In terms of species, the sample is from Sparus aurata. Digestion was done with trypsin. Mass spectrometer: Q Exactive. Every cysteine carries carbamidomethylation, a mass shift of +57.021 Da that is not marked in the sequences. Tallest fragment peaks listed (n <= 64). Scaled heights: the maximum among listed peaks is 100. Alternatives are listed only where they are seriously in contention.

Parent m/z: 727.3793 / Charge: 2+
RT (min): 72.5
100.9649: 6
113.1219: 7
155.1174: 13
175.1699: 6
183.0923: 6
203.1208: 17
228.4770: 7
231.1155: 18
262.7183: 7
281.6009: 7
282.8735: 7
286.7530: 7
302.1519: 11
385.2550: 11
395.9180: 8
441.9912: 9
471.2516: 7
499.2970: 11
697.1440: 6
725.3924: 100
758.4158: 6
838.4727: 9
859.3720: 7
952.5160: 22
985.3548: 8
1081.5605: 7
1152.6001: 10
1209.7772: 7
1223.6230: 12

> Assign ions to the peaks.
y6 725.3924; y8 952.5160; b2 231.1155; a2 203.1208; y11 1223.6230; y3 385.2550; y4 499.2970; b3 302.1519; y10 1152.6001; y7 838.4727; y9 1081.5605

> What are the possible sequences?
VMAAENIPENPLR
Confidence: high